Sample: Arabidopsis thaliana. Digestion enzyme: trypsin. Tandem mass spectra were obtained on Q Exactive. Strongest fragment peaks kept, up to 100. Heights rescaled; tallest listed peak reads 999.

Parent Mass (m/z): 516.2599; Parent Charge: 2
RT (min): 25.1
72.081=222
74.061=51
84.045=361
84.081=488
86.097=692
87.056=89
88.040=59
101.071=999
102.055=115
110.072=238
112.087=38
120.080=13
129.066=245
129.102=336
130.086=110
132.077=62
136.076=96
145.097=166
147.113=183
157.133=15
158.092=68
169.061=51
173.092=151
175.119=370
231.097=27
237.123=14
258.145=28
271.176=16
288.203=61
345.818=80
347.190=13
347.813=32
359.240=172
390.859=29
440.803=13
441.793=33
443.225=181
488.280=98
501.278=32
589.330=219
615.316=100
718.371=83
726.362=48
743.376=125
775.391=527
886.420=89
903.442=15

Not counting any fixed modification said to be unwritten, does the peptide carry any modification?
The answer is no.

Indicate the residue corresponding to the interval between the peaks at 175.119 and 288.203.
It works out to 113.084, which fits leucine or isoleucine (L/I) (residue mass 113.084).

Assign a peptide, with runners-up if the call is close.
1. GAQGETEALR, 0.99

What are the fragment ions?
175.119 [y1 +R] | 288.203 [y2 +L] | 359.240 [y3 +A] | 488.280 [y4 +E] | 589.330 [y5 +T] | 718.371 [y6 +E] | 775.391 [y7 +G] | 903.442 [y8 +Q] | 129.066 [b2 +GA] | 158.092 [y1-NH3] | 271.176 [y2-NH3] | 886.420 [y8-NH3] | 443.225 [y8-H2O^2+] | 101.071 [a2] | 231.097 [internal-ET] | 74.061 [imm. T] | 84.045 [imm. E-H2O] | 86.097 [imm. L/I] | 102.055 [imm. E] | 112.087 [imm. R-NH3]

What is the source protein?
Prolamin-like domain-containing protein (AN1_LOCUS24443, A0A654G7U9), residues 172 to 181; number of other genes with the same peptide: 5.